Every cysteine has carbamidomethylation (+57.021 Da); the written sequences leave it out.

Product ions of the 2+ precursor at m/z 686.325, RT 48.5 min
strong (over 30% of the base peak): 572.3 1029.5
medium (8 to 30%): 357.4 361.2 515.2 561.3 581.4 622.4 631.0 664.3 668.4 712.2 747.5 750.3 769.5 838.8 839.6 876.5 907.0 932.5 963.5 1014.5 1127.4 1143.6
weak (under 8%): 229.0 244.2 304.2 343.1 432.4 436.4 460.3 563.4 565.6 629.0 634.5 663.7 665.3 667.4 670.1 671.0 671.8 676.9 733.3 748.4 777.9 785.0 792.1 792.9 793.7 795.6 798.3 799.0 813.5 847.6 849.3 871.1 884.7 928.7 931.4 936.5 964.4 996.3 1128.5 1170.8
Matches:
1) DLNPYFGEFGGR - 99%
PTMs: none | Chemical formula: C63H86N16O19 | Calculated monoisotopic mass: 1370.6255 Da | Residues the ladder does not order: G7-E8, F9-R12
Labelled peaks: y4 (436.4); y9 2+ (515.2); y10 2+ (572.3); y6 (622.4); y11 2+ (629.0); b6-NH3 (733.3); b6 (750.3); y7 (769.5); y8 (932.5); b8 (936.5); y9 (1029.5); y10 (1143.6)

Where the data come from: The study examines how salt (NaCl) concentration in the growth medium affects squalene metabolism in the thraustochytrid Thraustochytrium sp. ATCC 26185. Cells grown at 0 and 5 g/L NaCl were harvested at the point of highest specific squalene productivity and compared by fractionated proteomics. The protease used was trypsin. Fragment ions were generated by CID. Fragment tolerance: 0.5 m/z.